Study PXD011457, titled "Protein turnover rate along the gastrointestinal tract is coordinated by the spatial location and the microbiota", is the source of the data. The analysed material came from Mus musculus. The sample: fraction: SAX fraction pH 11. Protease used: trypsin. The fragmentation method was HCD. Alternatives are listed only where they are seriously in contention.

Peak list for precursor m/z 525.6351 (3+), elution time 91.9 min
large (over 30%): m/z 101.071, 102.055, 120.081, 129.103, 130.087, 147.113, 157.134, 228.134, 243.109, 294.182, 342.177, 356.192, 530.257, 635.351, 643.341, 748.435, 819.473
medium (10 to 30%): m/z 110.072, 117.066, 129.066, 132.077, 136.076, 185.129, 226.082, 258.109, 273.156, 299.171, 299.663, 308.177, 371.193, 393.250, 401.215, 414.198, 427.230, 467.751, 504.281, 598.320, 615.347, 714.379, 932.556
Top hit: [Carbamidomethyl]-SKQEILAINQVFK (prob. 70%) / SK[Carbamidomethyl]QEILAINQVFK (prob. 5%) / other (prob. 25%)
These differ only in where the modification sits.
Neutral mass: 1573.883 Da
Explained peaks under the best match:
- Imm-Q, 101.071
- Imm-E, 102.055
- a1+, 117.066
- Imm-F, 120.081
- y1-H2O+, 129.103
- y1-NH3+, 130.087
- y1+, 147.113
- internal-LA-CO, 157.134
- internal-LA, 185.129
- internal-IN, 228.134
- internal-NQ, 243.109
- internal-QE, 258.109
- b2+, 273.156
- y2+, 294.182
- internal-AIN, 299.171
- internal-NQV, 342.177
- internal-INQ, 356.192
- internal-QEI, 371.193
- y3+, 393.250
- b3+, 401.215
- internal-AINQ, 427.230
- y4-NH3+, 504.281
- b4+, 530.257
- a5+, 615.347
- y5+, 635.351
- b5+, 643.341
- y6+, 748.435
- y7+, 819.473
- y8+, 932.556